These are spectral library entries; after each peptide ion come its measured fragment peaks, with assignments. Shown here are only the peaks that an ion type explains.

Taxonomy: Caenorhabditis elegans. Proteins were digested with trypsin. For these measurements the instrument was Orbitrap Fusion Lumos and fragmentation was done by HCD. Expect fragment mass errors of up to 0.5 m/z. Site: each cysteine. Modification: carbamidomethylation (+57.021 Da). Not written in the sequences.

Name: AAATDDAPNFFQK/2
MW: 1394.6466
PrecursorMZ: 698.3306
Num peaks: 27
214.10 22 b3
257.12 6 y2-H2O
258.16 10 y2-NH3
275.20 6 y2
297.30 5 b4-H2O
315.21 7 b4
412.28 6 b5-H2O
422.24 16 y3
430.36 8 b5
527.23 8 b6-H2O
545.24 5 b6
569.30 8 y4
591.82 5 y10++
598.34 9 b7-H2O
616.35 5 b7
618.35 10 y11-H2O++
683.29 9 y5
689.39 4 precursor-H2O++
763.43 8 y6-NH3
764.57 5 y6-NH3 isotope
780.45 100 y6
851.48 38 y7
852.65 4 y7 isotope
966.47 34 y8
1081.46 44 y9
1182.60 30 y10
1253.56 13 y11
Conf.: 99%